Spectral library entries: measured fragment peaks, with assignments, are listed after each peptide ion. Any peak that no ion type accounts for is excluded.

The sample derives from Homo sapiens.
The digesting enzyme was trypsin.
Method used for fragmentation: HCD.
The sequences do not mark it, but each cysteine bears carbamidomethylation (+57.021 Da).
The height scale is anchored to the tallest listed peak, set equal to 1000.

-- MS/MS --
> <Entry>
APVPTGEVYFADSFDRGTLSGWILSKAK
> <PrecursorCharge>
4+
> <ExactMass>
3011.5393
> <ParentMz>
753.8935
Ion m/z | relative abundance | label
---: | ---: | ---:
120.081 | 847 | immonium F
129.103 | 802 | y(1)-18
136.076 | 1000 | immonium Y
141.102 | 781 | a(2)
159.077 | 152 | int. TG
159.092 | 667 | immonium W
169.098 | 990 | b(2)
169.134 | 174 | int. PV-28
171.114 | 243 | int. PT-28
197.129 | 140 | int. PV
199.108 | 302 | int. PT
216.135 | 264 | int. SK
218.151 | 237 | y(2)
268.167 | 303 | b(3)
346.246 | 169 | y(3)
385.173 | 611 | int. PTGE
400.257 | 180 | int. LSKA
433.279 | 537 | y(4)
484.242 | 429 | int. PTGEV
546.362 | 955 | y(5)
647.306 | 182 | int. PTGEVY
652.331 | 209 | b(7)
659.446 | 576 | y(6)
708.917 | 150 | y(13)^2
751.400 | 343 | b(8)
883.486 | 221 | y(16)^2
883.987 | 304 | y(16)^2 iso1
914.461 | 411 | b(9)
940.998 | 243 | y(17)^2
941.497 | 387 | y(17)^2 iso1
976.511 | 484 | y(18)^2
977.020 | 725 | y(18)^2 iso1
1050.050 | 457 | y(19)^2
1131.582 | 482 | y(20)^2
1274.144 | 132 | y(23)^2
1324.674 | 194 | y(24)^2
Assignment confidence: very strong